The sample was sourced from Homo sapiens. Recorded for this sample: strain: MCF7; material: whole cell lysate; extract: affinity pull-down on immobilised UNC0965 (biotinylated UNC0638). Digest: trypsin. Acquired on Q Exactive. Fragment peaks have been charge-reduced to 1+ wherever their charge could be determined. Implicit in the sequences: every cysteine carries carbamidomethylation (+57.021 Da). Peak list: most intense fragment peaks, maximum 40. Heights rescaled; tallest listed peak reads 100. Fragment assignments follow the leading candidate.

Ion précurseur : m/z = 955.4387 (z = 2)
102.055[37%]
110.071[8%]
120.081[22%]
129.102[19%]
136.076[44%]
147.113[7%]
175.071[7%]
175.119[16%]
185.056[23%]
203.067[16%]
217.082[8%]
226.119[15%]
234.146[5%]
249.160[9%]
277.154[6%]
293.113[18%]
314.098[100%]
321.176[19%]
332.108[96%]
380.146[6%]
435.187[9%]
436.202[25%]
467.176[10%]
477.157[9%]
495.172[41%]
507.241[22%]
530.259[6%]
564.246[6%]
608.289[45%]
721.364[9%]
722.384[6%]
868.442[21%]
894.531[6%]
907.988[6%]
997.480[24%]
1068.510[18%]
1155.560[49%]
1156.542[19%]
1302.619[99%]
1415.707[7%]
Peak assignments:
- 314.098: b3-H2O
- 1302.619: y12
- 332.108: b3
- 1155.560: y11
- 608.289: y6
- 136.076: imm(Y)
- 495.172: b4
- 102.055: imm(E)
- 436.202: y4
- 997.480: y9
- 185.056: b2-H2O
- 120.081: imm(F)
- 507.241: y5
- 868.442: y8
- 321.176: y3
- 129.102: y1-H2O
- 293.113: int EY
- 1068.510: y10
- 203.067: b2
- 467.176: a4
- 721.364: y7
- 435.187: int FSAE
- 249.160: int YI-CO
- 477.157: b4-H2O
- 217.082: int SE
- 1415.707: y13
- 175.071: a2
- 147.113: y1
- 380.146: int SEY
- 277.154: int YI
- 234.146: y2
Likeliest peptide: DSEYIFSAEFITADSSK 0.99
Modified residues: none
Chemical formula: C85H124N18O32
Precursor error: -0.0 ppm
Cleavages seen: 15 of 16
Species: Homo sapiens
Observed mass: 1908.863 Da
Stretches of unproven order: D1-S2